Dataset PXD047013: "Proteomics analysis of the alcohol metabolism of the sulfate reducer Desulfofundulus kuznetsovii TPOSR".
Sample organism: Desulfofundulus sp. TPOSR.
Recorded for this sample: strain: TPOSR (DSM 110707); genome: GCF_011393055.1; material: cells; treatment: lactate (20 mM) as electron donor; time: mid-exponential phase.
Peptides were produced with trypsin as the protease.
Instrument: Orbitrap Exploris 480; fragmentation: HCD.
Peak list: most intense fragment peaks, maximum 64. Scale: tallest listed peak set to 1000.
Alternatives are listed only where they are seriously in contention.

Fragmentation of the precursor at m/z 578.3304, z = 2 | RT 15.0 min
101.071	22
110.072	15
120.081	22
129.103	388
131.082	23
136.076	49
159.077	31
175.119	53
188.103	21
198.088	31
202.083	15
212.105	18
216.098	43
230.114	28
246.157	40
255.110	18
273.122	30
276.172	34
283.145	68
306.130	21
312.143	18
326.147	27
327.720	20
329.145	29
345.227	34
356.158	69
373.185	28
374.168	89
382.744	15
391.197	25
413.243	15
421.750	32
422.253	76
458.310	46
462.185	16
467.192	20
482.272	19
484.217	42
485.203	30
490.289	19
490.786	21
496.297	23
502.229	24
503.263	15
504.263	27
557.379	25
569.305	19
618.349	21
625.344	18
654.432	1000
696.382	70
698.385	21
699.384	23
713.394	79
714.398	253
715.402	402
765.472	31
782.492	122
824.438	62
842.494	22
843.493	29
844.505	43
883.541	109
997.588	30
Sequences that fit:
  ASNTQPVLVAR (very high, 99%)
PTMs: none | Formula: C49H86N16O16 | Theoretical neutral mass: 1154.6408 Da | Precursor mass error: +4.7 ppm | Matched intensity: 51% | Cleavages seen: 9 of 10 | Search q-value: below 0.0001 | Precursor neutral mass: 1154.646 Da
Peak assignments:
101.071	22 imm. Q
110.072	15 ?
120.081	22 ?
129.103	388 ?
131.082	23 a2
136.076	49 ?
159.077	31 b2
175.119	53 y1
188.103	21 int(NT-CO)
198.088	31 int(NT-H2O)
202.083	15 int(SN)
212.105	18 int(TQ-H2O)
216.098	43 int(NT)
230.114	28 int(TQ)
246.157	40 y2
255.110	18 b3-H2O
273.122	30 b3
276.172	34 ?
283.145	68 ?
306.130	21 ?
312.143	18 ?
326.147	27 ?
327.720	20 y6++
329.145	29 ?
345.227	34 y3
356.158	69 b4-H2O
373.185	28 ?
374.168	89 b4
382.744	15 ?
391.197	25 ?
413.243	15 ?
421.750	32 ?
422.253	76 ?
458.310	46 y4
462.185	16 ?
467.192	20 ?
482.272	19 ?
484.217	42 b5-H2O
485.203	30 b5-NH3
490.289	19 y9-H2O++
490.786	21 y9-NH3++
496.297	23 ?
502.229	24 b5
503.263	15 ?
504.263	27 ?
557.379	25 y5
569.305	19 ?
618.349	21 ?
625.344	18 ?
654.432	1000 y6
696.382	70 ?
698.385	21 ?
699.384	23 ?
713.394	79 ?
714.398	253 ?
715.402	402 ?
765.472	31 y7-NH3
782.492	122 y7
824.438	62 ?
842.494	22 ?
843.493	29 ?
844.505	43 ?
883.541	109 y8
997.588	30 y9
Probably co-isolated: M[Oxidation]WQAEAHIR (2+), giving 462.185 -> b3; 625.344 -> y5; 696.382 -> y6; 824.438 -> y7